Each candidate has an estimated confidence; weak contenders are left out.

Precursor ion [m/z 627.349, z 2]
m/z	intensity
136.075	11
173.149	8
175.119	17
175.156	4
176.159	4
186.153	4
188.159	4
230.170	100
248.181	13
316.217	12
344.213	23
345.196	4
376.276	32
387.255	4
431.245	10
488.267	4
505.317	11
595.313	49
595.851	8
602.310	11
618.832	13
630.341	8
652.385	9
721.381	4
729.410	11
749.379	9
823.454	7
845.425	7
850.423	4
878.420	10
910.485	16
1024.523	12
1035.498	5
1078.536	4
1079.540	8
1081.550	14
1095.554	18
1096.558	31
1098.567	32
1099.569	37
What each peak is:
376.276,y1
505.317,y2
652.385,y3
823.454,y5
910.485,y6
344.213,b1
431.245,b2
488.267,b3
602.310,b4
749.379,b5
878.420,b6
316.217,a1
721.381,a5
850.423,a6
618.832,precursor-NH3^2
230.170,cleaved tag
First choice: [+229.1629]-NSGNFQ[+0.9840]K[+229.1629]
Reliability: confident
Formula: C49[13C]8H90N12[15N]2O17; Explained intensity: 47%; Bond coverage: 6 of 6; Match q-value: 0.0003; Protein: ATP-dependent DNA helicase Q1 (RECQL, P46063); Measured neutral mass: 1252.683 Da; Stretches of unproven order: none

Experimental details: The sample originates from Homo sapiens. The sample: material: lung tissue; clinical group: never-smoker lung adenocarcinoma without EGFR or ALK alteration; extract: tryptic peptides, high-pH reversed-phase fraction, global proteome; fraction: 10. The peptides result from digestion with trypsin. The measurements used Q Exactive as the mass spectrometer and HCD for fragmentation.